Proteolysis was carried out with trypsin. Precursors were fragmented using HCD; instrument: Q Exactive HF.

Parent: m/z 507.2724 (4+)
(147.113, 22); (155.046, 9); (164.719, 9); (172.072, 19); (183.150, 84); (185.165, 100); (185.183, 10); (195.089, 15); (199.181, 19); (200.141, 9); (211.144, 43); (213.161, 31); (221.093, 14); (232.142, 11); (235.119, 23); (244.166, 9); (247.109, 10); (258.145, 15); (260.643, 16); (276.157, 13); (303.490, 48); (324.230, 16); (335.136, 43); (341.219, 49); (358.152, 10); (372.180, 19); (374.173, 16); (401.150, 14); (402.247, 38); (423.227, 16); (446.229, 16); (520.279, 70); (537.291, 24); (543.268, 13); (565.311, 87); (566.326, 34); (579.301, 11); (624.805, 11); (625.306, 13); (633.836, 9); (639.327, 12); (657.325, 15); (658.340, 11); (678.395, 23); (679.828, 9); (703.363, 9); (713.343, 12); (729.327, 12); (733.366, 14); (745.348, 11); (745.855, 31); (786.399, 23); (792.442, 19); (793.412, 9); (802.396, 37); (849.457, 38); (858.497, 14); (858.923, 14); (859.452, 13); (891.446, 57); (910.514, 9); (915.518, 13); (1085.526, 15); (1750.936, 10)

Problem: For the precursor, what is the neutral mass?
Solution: Computed: 2025.060 Da. Method: (m/z − 1.00728) × 4.

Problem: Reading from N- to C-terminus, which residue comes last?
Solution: K, lysine.

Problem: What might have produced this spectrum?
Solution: LVPLLNQYGHPHHPFEK (prob. 0.99)

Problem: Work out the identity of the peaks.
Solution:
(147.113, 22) y1; (155.046, 9) unassigned; (164.719, 9) unassigned; (172.072, 19) unassigned; (183.150, 84) unassigned; (185.165, 100) a2; (185.183, 10) unassigned; (195.089, 15) unassigned; (199.181, 19) unassigned; (200.141, 9) unassigned; (211.144, 43) unassigned; (213.161, 31) b2; (221.093, 14) unassigned; (232.142, 11) unassigned; (235.119, 23) unassigned; (244.166, 9) unassigned; (247.109, 10) unassigned; (258.145, 15) y2-H2O; (260.643, 16) y4++; (276.157, 13) y2; (303.490, 48) unassigned; (324.230, 16) int. PLL; (335.136, 43) unassigned; (341.219, 49) int. LLN; (358.152, 10) int. YGH; (372.180, 19) int. HPH; (374.173, 16) int. PFE; (401.150, 14) unassigned; (402.247, 38) unassigned; (423.227, 16) y3; (446.229, 16) y7++; (520.279, 70) y4; (537.291, 24) unassigned; (543.268, 13) y9++; (565.311, 87) unassigned; (566.326, 34) unassigned; (579.301, 11) unassigned; (624.805, 11) y10++; (625.306, 13) y10++ iso1; (633.836, 9) unassigned; (639.327, 12) y5-H2O; (657.325, 15) unassigned; (658.340, 11) unassigned; (678.395, 23) unassigned; (679.828, 9) y11-H2O++; (703.363, 9) unassigned; (713.343, 12) unassigned; (729.327, 12) unassigned; (733.366, 14) unassigned; (745.348, 11) int. PHHPFE; (745.855, 31) y12++; (786.399, 23) unassigned; (792.442, 19) unassigned; (793.412, 9) unassigned; (802.396, 37) y13++; (849.457, 38) unassigned; (858.497, 14) unassigned; (858.923, 14) unassigned; (859.452, 13) unassigned; (891.446, 57) y7; (910.514, 9) unassigned; (915.518, 13) unassigned; (1085.526, 15) y9; (1750.936, 10) b15

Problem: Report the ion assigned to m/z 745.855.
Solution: Identity of m/z 745.855: y12++ - the last 12 residues (NQYGHPHHPFEK), charge 2+.

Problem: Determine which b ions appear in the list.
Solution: b2 and b15.